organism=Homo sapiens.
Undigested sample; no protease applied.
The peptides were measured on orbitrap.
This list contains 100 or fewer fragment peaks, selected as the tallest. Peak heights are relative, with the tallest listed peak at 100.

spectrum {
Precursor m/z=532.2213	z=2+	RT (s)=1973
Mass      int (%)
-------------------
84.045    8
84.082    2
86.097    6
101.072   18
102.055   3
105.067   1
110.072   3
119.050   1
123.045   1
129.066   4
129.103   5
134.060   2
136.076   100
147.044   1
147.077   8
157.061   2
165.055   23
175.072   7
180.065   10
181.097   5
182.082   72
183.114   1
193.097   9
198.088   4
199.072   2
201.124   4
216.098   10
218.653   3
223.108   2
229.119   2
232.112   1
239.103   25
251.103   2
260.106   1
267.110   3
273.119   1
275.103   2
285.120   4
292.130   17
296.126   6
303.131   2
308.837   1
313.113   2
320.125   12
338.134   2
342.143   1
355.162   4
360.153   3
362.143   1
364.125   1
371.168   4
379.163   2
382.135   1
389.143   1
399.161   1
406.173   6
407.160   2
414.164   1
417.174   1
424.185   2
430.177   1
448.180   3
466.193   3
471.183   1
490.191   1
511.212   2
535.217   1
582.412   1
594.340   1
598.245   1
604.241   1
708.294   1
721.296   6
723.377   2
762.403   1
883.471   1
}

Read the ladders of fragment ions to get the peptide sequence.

The precursor ion at m/z 532.2213 carries charge 2+, so its neutral mass is 1062.428 Da.

Series: y; read from: C-terminus; start: water plus a proton (19.018):
y1 182.082: +163.064 = Y
y2 239.103: +57.021 = G
y3 296.126: +57.023 = G
y4 424.185: +128.059 = Q
y5 511.212: +87.027 = S
y6 598.245: +87.033 = S
MH+ - last y ion: 465.19 = a gap, left open

Reading the b ions from the N-terminus, with a proton (1.007) as the start:
b2 175.072: +174.065 = possibly A + C, or S + S (order not shown)
b3 338.134: +163.062 = Y
b4 466.193: +128.059 = Q

From these steps alone: {174.065}YQSSQGGY.

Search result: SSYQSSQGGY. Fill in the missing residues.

174.065 Da is SS, whose residues add up to 174.064.
Calculated mass 1062.425 Da; observed 1062.428 Da.

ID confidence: 99%
Annotation:
- 84.05: imm. Q-NH3
- 101.07: imm. Q
- 136.08: imm. Y
- 147.08: a2
- 157.06: b2-H2O
- 175.07: b2
- 182.08: y1
- 198.09: int QS-H2O
- 216.10: int QS
- 223.11: int SY-CO
- 239.10: y2
- 251.10: int SY
- 273.12: int SQG
- 285.12: int QSS-H2O
- 292.13: int YQ
- 296.13: y3
- 303.13: int QSS
- 320.13: b3-H2O
- 338.13: b3
- 360.15: int SSQG
- 379.16: int SYQ
- 406.17: y4-H2O
- 407.16: y4-NH3
- 424.19: y4
- 448.18: b4-H2O
- 466.19: b4
- 511.21: y5
- 535.22: b5-H2O
- 598.25: y6
- 708.29: y7-H2O